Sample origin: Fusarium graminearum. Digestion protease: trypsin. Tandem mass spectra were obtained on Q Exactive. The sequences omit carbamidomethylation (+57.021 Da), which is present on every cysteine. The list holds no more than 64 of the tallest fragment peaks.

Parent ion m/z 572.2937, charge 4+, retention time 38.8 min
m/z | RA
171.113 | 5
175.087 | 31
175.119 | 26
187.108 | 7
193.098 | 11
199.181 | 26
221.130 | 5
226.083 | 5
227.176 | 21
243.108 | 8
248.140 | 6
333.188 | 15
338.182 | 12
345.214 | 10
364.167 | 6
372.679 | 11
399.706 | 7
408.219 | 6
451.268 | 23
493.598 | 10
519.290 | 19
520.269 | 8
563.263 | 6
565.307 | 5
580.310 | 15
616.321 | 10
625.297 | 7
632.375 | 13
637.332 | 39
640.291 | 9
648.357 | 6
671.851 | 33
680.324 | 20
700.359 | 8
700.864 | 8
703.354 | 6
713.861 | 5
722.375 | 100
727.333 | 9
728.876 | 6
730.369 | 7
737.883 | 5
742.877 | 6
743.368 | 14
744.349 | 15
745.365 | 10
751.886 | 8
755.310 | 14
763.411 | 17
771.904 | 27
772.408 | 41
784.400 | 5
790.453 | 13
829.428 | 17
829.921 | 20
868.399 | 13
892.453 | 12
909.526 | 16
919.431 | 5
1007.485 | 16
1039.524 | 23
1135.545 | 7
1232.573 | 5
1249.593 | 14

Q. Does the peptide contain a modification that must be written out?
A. None.

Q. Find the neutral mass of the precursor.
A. The value is 2285.146 Da, the product of (m/z − 1.00728) and 4.

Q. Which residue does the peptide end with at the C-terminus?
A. R, that is, arginine.

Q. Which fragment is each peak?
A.
175.119 → y1
338.182 → y2
451.268 → y3
580.310 → y4
637.332 → y5
784.400 → y6
1039.524 → y9
520.269 → y9^2
671.851 → y11^2
722.375 → y12^2
771.904 → y13^2
829.428 → y14^2
744.349 → b6
372.679 → b6^2
751.886 → b13^2
713.861 → y12-NH3^2
727.333 → b6-NH3
364.167 → b6-NH3^2
742.877 → b13-H2O^2
743.368 → b13-NH3^2
772.408 → y13^2 iso1

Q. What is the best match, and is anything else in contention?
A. KKENEDVTFRPGTFGELYR
Confidence: almost certain, 99%
Runners-up: -

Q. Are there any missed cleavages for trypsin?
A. Total missed: 2 (after K1 and K2).